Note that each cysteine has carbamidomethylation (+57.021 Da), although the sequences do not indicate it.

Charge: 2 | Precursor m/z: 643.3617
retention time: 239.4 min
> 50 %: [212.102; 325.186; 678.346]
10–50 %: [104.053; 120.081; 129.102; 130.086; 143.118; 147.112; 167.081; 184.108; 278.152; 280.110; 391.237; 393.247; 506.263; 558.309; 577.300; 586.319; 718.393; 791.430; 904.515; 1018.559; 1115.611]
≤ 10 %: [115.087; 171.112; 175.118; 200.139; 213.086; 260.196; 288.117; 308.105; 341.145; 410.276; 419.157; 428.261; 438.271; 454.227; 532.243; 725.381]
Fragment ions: imm. M = 104.053; y1-18 = 129.102; y1-17 = 130.086; a2 = 143.118; y1 = 147.112; b2 = 171.112; internal-PN-28 = 184.108; internal-PN = 212.102; y2 = 260.196; internal-TAD = 288.117; internal-IPN = 325.186; y3 = 391.237; internal-TADM = 419.157; internal-IPNL = 438.271; y4 = 506.263; y10(2+) = 558.309; y5 = 577.300; y6 = 678.346; y7 = 791.430; y8 = 904.515; y9 = 1018.559; y10 = 1115.611
Interpretation: GIPNLITADMIK
Estimated confidence: firm, 99%
Also possible: none in contention
Modified residues: none | Theoretical neutral mass: 1284.7112 Da | Precursor error: -1.8 ppm | Share of listed intensity explained: 76% | Protein: Bifunctional methylenetetrahydrofolate dehydrogenase/cyclohydrolase, mitochondrial (MTHFD2, P13995) | Position in protein: 255-266 | Protein's organism: Homo sapiens | Precursor neutral mass: 1284.709 Da | Residues whose order the peaks leave open: G1-I2

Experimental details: Sample source (organism): Homo sapiens. Experimental condition: strain: K562; treatment: none (nuclear proteome); extract: nuclear extract, FASP digest; method: label-free, SAX fractionation; fraction: SAX pH 11. Dissociation method: HCD.